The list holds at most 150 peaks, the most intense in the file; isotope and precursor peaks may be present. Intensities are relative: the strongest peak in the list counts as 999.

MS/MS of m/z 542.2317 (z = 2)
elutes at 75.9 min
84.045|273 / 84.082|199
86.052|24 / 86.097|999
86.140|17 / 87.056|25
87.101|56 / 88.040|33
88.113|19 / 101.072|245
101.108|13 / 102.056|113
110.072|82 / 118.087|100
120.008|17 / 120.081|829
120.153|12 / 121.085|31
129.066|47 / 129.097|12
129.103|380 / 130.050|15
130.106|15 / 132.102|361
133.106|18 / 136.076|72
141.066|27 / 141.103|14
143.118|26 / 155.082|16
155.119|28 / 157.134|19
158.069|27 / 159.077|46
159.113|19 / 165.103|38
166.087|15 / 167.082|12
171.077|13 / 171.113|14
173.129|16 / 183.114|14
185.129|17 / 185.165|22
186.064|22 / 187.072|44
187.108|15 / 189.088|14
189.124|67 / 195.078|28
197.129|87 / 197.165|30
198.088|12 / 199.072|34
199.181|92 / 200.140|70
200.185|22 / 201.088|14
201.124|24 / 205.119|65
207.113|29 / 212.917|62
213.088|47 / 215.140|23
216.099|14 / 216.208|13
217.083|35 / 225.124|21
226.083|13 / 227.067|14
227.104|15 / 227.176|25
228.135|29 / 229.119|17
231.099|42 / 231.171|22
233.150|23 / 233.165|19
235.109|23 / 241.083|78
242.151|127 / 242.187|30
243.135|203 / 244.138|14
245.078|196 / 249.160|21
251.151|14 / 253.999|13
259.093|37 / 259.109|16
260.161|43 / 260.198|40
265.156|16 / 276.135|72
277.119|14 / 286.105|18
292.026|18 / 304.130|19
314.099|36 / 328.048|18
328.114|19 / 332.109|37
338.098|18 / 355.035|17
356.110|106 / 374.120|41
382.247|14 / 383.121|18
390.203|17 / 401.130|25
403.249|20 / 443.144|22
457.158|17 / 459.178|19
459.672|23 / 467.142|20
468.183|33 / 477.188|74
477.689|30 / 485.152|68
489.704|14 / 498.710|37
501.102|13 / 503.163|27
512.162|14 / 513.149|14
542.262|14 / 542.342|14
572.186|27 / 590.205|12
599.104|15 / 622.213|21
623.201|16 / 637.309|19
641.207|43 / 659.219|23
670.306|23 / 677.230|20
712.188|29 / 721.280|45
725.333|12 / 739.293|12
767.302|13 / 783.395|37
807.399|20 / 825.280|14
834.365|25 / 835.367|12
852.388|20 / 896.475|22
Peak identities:
84.045,E-H2O immonium
86.097,L/I immonium
87.101,L/I immonium 13C
88.040,D immonium
101.072,Q immonium
102.056,a1
120.081,F immonium
121.085,F immonium 13C
132.102,y1
133.106,y1 13C
189.088,int(ES-CO)
199.072,int(ES-H2O)
207.113,int(SF-CO)
217.083,int(ES)
227.067,int(ED-H2O)
231.099,a2
235.109,int(SF)
241.083,b2-H2O
242.151,y2-H2O
243.135,y2-NH3
244.138,y2-NH3 13C
245.078,int(ED)
259.093,b2
260.161,y2
276.135,int(FQ)
314.099,int(DES-H2O)
332.109,int(DES)
356.110,b3-H2O
374.120,b3
390.203,y3-NH3
485.152,b4-H2O
503.163,b4
572.186,b5-H2O
659.219,b6-H2O
677.230,b6
Peptide candidates: {"EEDESSFQL": "99%"}
Molecular formula: C45H66N10O21
Calculated mass: 1082.4404 Da
Error: +7.8 ppm
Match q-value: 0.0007
Organism: Homo sapiens
Order not fixed by the main ion series: none

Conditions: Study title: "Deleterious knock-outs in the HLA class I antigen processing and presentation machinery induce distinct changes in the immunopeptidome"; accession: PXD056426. The sample was taken from Homo sapiens. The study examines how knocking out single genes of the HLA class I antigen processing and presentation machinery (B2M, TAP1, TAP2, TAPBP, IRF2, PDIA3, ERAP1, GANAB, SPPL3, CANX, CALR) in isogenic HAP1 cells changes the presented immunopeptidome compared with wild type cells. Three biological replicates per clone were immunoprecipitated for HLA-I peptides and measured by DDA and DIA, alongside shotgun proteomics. Recorded for this sample: strain: HAP1; material: cultured cells; extract: HLA class I immunopeptides (W6/32 immunoprecipitation). Digestion: none; peptides measured without protease treatment. Which instrument and fragmentation? Q Exactive HF and HCD.